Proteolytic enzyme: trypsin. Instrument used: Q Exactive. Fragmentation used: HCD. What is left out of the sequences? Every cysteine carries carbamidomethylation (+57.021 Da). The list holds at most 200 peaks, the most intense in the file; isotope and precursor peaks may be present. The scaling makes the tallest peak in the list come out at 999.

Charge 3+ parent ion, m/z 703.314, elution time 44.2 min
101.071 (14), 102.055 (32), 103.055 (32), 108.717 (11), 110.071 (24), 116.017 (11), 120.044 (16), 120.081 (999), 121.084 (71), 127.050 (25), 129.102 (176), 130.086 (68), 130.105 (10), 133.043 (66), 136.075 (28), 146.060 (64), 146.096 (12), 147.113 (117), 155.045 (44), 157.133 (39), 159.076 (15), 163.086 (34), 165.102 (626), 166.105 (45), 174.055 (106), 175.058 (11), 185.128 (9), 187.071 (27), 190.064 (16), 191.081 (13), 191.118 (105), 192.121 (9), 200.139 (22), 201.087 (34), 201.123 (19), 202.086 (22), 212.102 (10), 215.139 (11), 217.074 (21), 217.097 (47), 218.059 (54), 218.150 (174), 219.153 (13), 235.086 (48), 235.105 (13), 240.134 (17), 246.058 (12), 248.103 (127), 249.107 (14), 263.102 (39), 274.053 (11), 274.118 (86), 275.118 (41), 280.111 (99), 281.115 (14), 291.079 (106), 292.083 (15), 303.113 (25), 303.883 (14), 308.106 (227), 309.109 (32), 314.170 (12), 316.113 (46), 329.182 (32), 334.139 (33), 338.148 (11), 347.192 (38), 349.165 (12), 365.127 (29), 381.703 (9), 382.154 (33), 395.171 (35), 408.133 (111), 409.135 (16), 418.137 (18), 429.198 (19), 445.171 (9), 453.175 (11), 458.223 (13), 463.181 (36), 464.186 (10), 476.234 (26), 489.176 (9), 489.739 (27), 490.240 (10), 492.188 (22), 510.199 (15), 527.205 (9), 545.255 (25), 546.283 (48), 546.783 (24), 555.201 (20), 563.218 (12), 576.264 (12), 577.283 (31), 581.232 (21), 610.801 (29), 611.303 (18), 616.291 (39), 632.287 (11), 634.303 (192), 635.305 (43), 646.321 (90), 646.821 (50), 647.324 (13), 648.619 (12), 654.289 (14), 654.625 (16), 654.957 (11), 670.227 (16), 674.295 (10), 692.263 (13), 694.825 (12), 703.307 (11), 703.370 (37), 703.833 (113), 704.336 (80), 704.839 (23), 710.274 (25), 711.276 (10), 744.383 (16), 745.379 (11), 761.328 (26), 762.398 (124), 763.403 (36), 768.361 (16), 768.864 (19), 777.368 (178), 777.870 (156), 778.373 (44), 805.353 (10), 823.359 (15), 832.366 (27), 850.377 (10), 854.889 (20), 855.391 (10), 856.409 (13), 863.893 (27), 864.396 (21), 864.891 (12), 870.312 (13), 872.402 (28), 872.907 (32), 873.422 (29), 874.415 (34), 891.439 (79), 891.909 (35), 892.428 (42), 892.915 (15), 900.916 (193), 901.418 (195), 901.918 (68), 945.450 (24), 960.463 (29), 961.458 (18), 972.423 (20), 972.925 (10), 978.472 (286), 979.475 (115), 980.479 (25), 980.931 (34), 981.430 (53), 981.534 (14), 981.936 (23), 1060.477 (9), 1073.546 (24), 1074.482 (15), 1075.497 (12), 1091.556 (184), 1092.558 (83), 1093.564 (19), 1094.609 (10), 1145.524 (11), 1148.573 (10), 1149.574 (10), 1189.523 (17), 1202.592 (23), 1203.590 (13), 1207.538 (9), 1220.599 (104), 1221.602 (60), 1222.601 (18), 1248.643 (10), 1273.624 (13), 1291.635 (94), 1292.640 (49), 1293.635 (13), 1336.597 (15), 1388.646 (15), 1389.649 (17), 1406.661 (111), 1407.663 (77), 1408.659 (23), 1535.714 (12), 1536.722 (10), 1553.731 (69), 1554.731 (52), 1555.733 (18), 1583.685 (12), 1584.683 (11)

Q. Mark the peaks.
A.
* 147.11 = y1
* 218.15 = y2
* 347.19 = y3
* 476.23 = y4
* 577.28 = y5
* 634.30 = y6
* 762.40 = y7
* 381.70 = y7(2+)
* 891.44 = y8
* 978.47 = y9
* 489.74 = y9(2+)
* 1091.56 = y10
* 546.28 = y10(2+)
* 1220.60 = y11
* 610.80 = y11(2+)
* 1291.64 = y12
* 646.32 = y12(2+)
* 1406.66 = y13
* 1553.73 = y14
* 777.37 = y14(2+)
* 872.40 = y15(2+)
* 900.92 = y16(2+)
* 980.93 = y17(2+)
* 654.29 = y17(3+)
* 308.11 = b2
* 365.13 = b3
* 555.20 = b4
* 129.10 = y1-H2O
* 130.09 = y1-NH3
* 200.14 = y2-H2O
* 201.12 = y2-NH3
* 329.18 = y3-H2O
* 458.22 = y4-H2O
* 616.29 = y6-H2O
* 744.38 = y7-H2O
* 873.42 = y8-H2O
* 874.42 = y8-NH3
* 960.46 = y9-H2O
* 1073.55 = y10-H2O
* 1202.59 = y11-H2O
* 1273.62 = y12-H2O
* 1388.65 = y13-H2O
* 694.83 = y13-H2O(2+)
* 1535.71 = y14-H2O
* 768.36 = y14-H2O(2+)
* 863.89 = y15-NH3(2+)
* 891.91 = y16-H2O(2+)
* 280.11 = a2
* 527.21 = a4
* 159.08 = int. GT
* 187.07 = int. DA
* 190.06 = int. CG-CO
* 201.09 = int. AE
* 218.06 = int. CG
* 235.11 = int. FD-CO
* 248.10 = int. GW[+3.9949]
* 263.10 = int. FD
* 314.17 = int. AEL
* 316.11 = int. DAE
* 334.14 = int. FDA
* 338.15 = int. W[+3.9949]F
* 395.17 = int. GW[+3.9949]F
* 408.13 = int. CGW[+3.9949]
* 429.20 = int. DAEL
* 453.18 = int. W[+3.9949]FD
* 463.18 = int. FDAE
* 510.20 = int. GW[+3.9949]FD
* 102.06 = immonium E
* 120.08 = immonium F
* 133.04 = immonium C(cam)
* 121.08 = immonium F 13C
* 130.11 = y1-H2O 13C
* 219.15 = y2 13C
* 249.11 = int. GW[+3.9949] 13C
* 281.12 = a2 13C
* 309.11 = b2 13C
* 409.14 = int. CGW[+3.9949] 13C
* 464.19 = int. FDAE 13C
* 490.24 = y9(2+) 13C
* 546.78 = y10(2+) 13C
* 611.30 = y11(2+) 13C
* 635.31 = y6 13C
* 646.82 = y12(2+) 13C
* 647.32 = y12(2+) 13C2
* 654.63 = y17(3+) 13C
* 654.96 = y17(3+) 13C2
* 763.40 = y7 13C
* 768.86 = y14-H2O(2+) 13C
* 777.87 = y14(2+) 13C
* 778.37 = y14(2+) 13C2
* 864.40 = y15-NH3(2+) 13C
* 864.89 = y15-NH3(2+) 13C2
* 872.91 = y15(2+) 13C
* 901.42 = y16(2+) 13C
* 901.92 = y16(2+) 13C2
* 961.46 = y9-H2O 13C
* 979.48 = y9 13C
* 980.48 = y9 13C2
* 981.43 = y17(2+) 13C
* 981.94 = y17(2+) 13C2
* 1092.56 = y10 13C
* 1093.56 = y10 13C2
* 1203.59 = y11-H2O 13C
* 1221.60 = y11 13C
* 1222.60 = y11 13C2
* 1292.64 = y12 13C
* 1293.64 = y12 13C2
* 1389.65 = y13-H2O 13C
* 1407.66 = y13 13C
* 1408.66 = y13 13C2
* 1536.72 = y14-H2O 13C
* 1554.73 = y14 13C
* 1555.73 = y14 13C2

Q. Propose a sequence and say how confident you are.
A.
1. FCGW[+3.9949]FDAELSEKGTEEAK (confidence 90%)